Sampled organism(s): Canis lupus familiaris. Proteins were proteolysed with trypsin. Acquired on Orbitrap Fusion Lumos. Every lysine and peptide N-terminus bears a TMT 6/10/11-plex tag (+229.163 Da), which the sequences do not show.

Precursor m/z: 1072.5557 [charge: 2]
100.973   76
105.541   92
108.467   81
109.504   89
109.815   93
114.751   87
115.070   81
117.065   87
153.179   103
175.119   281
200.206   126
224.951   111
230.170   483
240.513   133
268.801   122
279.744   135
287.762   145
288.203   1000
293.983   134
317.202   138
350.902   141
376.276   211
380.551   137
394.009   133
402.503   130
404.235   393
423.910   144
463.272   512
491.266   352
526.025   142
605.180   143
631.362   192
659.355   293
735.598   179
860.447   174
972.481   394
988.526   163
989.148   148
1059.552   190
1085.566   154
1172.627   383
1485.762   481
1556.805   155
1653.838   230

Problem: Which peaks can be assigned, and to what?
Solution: 175.119: y_1; 230.170: whole tag; 288.203: y_2; 317.202: b_1; 404.235: b_2; 463.272: a_3; 491.266: b_3; 631.362: a_5; 659.355: b_5; 860.447: y_7; 972.481: b_8; 1059.552: y_9; 1085.566: b_9; 1172.627: y_10; 1485.762: y_13; 1556.805: y_14; 1653.838: y_15

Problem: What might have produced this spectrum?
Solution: SSSPAPTDIAQTVQEDLR
Confidence: firm, 99%

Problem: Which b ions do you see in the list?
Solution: b1, b2, b3, b5, b8 and b9.

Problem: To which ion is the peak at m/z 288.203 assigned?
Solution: m/z: 288.203 | Ion: y_2 | Description: the last 2 residues (LR), charge 1+

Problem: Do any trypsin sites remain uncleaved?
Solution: Zero missed sites.